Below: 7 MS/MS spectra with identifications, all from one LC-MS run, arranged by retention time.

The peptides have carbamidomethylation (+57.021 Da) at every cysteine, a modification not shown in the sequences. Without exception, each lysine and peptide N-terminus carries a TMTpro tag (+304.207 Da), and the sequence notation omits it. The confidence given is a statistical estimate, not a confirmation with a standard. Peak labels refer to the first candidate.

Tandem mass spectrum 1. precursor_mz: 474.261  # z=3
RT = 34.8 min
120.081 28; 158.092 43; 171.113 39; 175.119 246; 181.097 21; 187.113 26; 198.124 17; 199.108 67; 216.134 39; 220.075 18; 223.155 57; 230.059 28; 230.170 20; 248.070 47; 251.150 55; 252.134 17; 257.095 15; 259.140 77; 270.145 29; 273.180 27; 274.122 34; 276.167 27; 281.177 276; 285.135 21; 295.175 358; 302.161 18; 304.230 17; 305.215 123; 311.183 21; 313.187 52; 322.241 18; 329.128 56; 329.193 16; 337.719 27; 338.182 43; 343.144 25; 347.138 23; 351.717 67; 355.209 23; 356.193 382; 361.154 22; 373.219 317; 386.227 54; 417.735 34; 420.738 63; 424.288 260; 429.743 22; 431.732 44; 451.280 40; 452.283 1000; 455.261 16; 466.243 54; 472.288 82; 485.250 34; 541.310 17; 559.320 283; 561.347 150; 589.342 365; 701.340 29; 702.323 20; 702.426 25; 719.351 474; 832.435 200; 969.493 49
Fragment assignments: 175.119 [y1 +R], 276.167 [y2 +T], 373.219 [y3 +P], 187.113 [y3 2+], 472.288 [y4 +V], 559.320 [y5 +S], 719.351 [y6 +C], 832.435 [y7 +L], 969.493 [y8 +H], 485.250 [y8 2+], 452.283 [b1 +F], 589.342 [b2 +H], 295.175 [b2 2+], 702.426 [b3 +L], 351.717 [b3 2+], 431.732 [b4 2+ +C], 158.092 [y1-NH3], 259.140 [y2-NH3], 355.209 [y3-H2O], 356.193 [y3-NH3], 455.261 [y4-NH3], 541.310 [y5-H2O], 701.340 [y6-H2O], 702.323 [y6-NH3], 466.243 [b5-H2O 2+], 424.288 [a1], 561.347 [a2], 171.113 [PT-CO internal], 181.097 [PT-H2O internal], 199.108 [PT internal], 220.075 [CS-CO internal], 223.155 [HL-CO internal], 230.059 [CS-H2O internal], 248.070 [CS internal], 251.150 [HL internal], 274.122 [LC internal], 329.128 [CSV-H2O internal], 343.144 [LCS-H2O internal], 347.138 [CSV internal], 361.154 [LCS internal], 120.081 [Imm-F], 305.215 [tag ion]
Possible peptides:
1. FHLCSVPTR	almost certain, 99%
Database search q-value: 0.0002
From protein: AP-2 complex subunit alpha-2 (Ap2a2, P18484)

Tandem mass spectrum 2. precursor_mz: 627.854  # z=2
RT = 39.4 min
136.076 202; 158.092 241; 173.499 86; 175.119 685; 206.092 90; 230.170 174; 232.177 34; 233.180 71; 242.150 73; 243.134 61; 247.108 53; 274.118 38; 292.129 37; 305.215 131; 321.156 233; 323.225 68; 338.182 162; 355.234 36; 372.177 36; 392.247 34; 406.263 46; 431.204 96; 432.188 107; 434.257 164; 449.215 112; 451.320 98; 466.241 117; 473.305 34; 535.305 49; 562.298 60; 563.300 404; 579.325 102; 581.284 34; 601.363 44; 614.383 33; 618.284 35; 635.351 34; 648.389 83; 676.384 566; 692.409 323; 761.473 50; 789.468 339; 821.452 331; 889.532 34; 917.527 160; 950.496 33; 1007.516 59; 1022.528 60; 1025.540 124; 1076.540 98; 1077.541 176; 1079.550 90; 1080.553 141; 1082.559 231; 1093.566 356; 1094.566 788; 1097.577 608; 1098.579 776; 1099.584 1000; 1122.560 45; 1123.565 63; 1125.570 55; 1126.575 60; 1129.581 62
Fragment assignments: 175.119 [y1 +R], 338.182 [y2 +Y], 466.241 [y3 +Q], 579.325 [y4 +L], 692.409 [y5 +L], 821.452 [y6 +E], 434.257 [b1 +E], 563.300 [b2 +E], 676.384 [b3 +L], 789.468 [b4 +L], 917.527 [b5 +Q], 158.092 [y1-NH3], 321.156 [y2-NH3], 449.215 [y3-NH3], 562.298 [y4-NH3], 406.263 [a1], 535.305 [a2], 648.389 [a3], 761.473 [a4], 889.532 [a5], 242.150 [LQ internal], 243.134 [EL internal], 292.129 [QY internal], 355.234 [LLQ internal], 136.076 [Imm-Y], 305.215 [tag ion]
Possible peptides:
1. EELLQYR	almost certain, 99%
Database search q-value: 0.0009
From protein: Dystonin (Dst, A0A8I5ZQD4)

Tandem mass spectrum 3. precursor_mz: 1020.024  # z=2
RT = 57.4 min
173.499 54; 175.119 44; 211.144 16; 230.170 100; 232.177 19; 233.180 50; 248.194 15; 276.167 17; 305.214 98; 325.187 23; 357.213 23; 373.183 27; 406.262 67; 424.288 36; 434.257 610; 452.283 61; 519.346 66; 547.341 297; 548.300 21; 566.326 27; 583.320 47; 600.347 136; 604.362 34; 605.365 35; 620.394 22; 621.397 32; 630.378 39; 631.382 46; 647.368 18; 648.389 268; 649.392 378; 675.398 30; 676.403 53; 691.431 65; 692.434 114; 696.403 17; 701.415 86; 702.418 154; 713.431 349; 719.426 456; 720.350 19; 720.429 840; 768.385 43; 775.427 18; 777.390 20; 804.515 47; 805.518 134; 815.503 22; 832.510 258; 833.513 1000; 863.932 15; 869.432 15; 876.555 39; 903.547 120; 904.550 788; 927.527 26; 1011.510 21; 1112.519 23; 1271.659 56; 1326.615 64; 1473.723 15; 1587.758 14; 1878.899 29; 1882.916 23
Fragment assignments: 175.119 [y1 +R], 276.167 [y2 +T], 600.347 [y5 +PLN], 713.431 [y6 +I], 927.527 [y8 +VD], 1271.659 [y11 +TNE], 1473.723 [y13 +SD], 1587.758 [y14 +N], 452.283 [b1 +F], 566.326 [b2 +N], 768.385 [b4 +SD], 869.432 [b5 +T], 1112.519 [b7 +NE], 1326.615 [b9 +VD], 373.183 [y3-NH3], 583.320 [y5-NH3], 696.403 [y6-NH3], 424.288 [a1], 1011.510 [p-NH3 2+], 305.214 [tag ion]
Possible peptides:
1. FNSDTNEVDIPLNTR	highly likely, 90%
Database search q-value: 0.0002
From protein: Bone morphogenetic protein receptor type-1A (Bmpr1a, Q78EA7)

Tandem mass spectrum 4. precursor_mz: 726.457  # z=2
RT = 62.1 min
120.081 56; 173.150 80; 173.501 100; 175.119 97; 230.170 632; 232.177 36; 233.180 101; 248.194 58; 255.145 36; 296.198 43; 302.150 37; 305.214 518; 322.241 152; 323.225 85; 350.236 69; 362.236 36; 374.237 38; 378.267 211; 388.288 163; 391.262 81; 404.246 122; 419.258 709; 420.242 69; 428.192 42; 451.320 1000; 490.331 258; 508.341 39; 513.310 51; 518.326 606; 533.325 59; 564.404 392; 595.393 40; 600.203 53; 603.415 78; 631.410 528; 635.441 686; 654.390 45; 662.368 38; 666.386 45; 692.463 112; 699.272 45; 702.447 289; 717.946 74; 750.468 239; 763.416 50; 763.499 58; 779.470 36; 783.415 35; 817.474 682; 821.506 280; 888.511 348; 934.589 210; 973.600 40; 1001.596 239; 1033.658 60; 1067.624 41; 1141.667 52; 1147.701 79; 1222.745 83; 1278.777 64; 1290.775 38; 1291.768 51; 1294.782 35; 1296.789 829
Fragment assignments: 451.320 [y1 +K], 564.404 [y2 +L], 635.441 [y3 +A], 750.468 [y4 +D], 821.506 [y5 +A], 934.589 [y6 +L], 1033.658 [y7 +V], 419.258 [b1 +N], 518.326 [b2 +V], 631.410 [b3 +L], 702.447 [b4 +A], 817.474 [b5 +D], 888.511 [b6 +A], 1001.596 [b7 +L], 391.262 [a1], 490.331 [a2], 603.415 [a3], 973.600 [a7], 717.946 [p-NH3 2+], 305.214 [tag ion]
Possible peptides:
1. NVLADALK	almost certain, 99%
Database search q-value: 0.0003

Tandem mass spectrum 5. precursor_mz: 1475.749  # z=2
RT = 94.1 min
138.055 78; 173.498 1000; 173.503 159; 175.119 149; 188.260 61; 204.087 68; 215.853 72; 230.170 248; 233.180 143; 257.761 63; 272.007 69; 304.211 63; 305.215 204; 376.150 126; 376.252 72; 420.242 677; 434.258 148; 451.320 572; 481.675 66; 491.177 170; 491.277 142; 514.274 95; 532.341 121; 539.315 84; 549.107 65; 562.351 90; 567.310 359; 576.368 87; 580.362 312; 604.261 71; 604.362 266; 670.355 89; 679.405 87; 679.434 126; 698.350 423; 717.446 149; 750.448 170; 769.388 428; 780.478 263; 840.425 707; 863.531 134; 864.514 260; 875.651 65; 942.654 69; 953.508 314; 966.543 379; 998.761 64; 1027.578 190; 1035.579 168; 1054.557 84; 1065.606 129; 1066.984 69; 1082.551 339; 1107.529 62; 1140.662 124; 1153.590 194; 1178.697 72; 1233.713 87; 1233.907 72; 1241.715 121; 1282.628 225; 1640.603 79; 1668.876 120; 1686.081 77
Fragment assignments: 451.320 [y1 +K], 580.362 [y2 +E], 679.434 [y3 +V], 780.478 [y4 +T], 966.543 [y6 +GE], 1065.606 [y7 +V], 1178.697 [y8 +I], 1668.876 [y12], 420.242 [b1 +D], 567.310 [b2 +F], 698.350 [b3 +M], 769.388 [b4 +A], 840.425 [b5 +A], 953.508 [b6 +L], 1082.551 [b7 +E], 1153.590 [b8 +A], 1282.628 [b9 +E], 562.351 [y2-H2O], 539.315 [a2], 670.355 [a3], 1054.557 [a7], 376.150 [PYD internal], 491.177 [PYDD internal], 604.261 [PYDDI internal], 305.215 [tag ion]
Possible peptides:
1. DFMAALEAEPYDDIVGETVEK	almost certain, 99%
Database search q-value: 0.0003
From protein: Microtubule-associated protein 4 (Map4, Q5M7W5)

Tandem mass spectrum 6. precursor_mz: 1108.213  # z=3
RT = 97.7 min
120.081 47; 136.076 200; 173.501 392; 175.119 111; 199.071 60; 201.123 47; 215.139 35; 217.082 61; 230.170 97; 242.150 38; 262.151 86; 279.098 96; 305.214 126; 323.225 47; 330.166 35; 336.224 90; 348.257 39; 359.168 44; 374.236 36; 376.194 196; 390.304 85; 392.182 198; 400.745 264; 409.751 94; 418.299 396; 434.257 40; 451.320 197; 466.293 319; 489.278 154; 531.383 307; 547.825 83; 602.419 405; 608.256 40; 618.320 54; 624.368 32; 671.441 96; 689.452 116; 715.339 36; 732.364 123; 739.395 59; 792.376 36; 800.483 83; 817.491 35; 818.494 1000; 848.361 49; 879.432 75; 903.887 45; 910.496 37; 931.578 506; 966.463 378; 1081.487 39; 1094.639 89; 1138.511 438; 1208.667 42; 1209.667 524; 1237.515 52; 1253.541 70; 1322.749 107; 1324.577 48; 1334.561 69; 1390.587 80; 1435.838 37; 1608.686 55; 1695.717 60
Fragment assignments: 175.119 [y1 +R], 262.151 [y2 +S], 376.194 [y3 +N], 489.278 [y4 +I], 618.320 [y5 +E], 732.364 [y6 +N], 879.432 [y7 +F], 966.463 [y8 +S], 1081.487 [y9 +D], 1138.511 [y10 +G], 1253.541 [y11 +D], 1324.577 [y12 +A], 418.299 [b1 +L], 531.383 [b2 +L], 602.419 [b3 +A], 689.452 [b4 +S], 818.494 [b5 +E], 931.578 [b6 +I], 1094.639 [b7 +Y], 1209.667 [b8 +D], 1322.749 [b9 +I], 1435.838 [b10 +L], 359.168 [y3-NH3], 715.339 [y6-NH3], 1608.686 [y15-CH4SO], 1695.717 [y16-CH4SO], 671.441 [b4-H2O], 800.483 [b5-H2O], 390.304 [a1], 199.071 [SE-H2O internal], 217.082 [SE internal], 242.150 [LQ internal], 279.098 [YD internal], 330.166 [SEI internal], 392.182 [IYD internal], 120.081 [Imm-F], 136.076 [Imm-Y], 305.214 [tag ion]
Possible peptides:
1. LLASEIYDILQSSNM(ox)ADGDSFNEINSR	almost certain, 99%
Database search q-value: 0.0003
From protein: Armadillo repeat-containing protein 1 (Armc1, A0A9K3Y717)

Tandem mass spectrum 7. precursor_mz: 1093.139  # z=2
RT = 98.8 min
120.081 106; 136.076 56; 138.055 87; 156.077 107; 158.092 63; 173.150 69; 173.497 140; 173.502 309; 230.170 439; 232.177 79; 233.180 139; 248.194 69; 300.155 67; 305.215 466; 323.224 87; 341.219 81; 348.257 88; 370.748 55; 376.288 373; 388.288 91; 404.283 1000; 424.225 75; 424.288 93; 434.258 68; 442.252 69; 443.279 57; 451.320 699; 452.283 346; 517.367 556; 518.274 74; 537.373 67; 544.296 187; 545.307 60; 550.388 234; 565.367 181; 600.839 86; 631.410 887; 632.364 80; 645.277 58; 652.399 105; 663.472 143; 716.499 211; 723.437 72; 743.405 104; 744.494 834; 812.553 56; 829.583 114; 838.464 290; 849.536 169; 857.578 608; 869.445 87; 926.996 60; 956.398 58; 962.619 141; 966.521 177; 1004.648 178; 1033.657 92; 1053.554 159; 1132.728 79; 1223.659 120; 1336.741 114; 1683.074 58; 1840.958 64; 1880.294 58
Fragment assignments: 451.320 [y1 +K], 550.388 [y2 +V], 663.472 [y3 +L], 849.536 [y5 +GE], 962.619 [y6 +L], 1033.657 [y7 +A], 1132.728 [y8 +V], 452.283 [b1 +F], 565.367 [b2 +I], 652.399 [b3 +S], 723.437 [b4 +A], 838.464 [b5 +D], 966.521 [b6 +Q], 1053.554 [b7 +S], 1223.659 [b9 +VA], 1336.741 [b10 +L], 424.288 [a1], 537.373 [a2], 300.155 [LGE internal], 341.219 [VALG internal], 120.081 [Imm-F], 305.215 [tag ion]
Possible peptides:
1. FISADQSVALGELVK	almost certain, 99%
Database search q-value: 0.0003
From protein: Heat shock 70 kDa protein 12A (Hspa12a, A0A8I6A691)

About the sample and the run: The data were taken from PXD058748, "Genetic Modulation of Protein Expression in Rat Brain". Sample source (organism): Rattus norvegicus. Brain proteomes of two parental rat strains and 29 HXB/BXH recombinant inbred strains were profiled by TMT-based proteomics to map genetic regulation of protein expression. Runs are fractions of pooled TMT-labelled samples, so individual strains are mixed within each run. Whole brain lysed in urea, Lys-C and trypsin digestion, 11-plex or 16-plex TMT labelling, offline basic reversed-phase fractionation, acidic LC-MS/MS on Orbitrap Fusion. Sample conditions: material: whole brain. The sample was digested using trypsin. Fragment spectra were generated by HCD and measured on Orbitrap Fusion.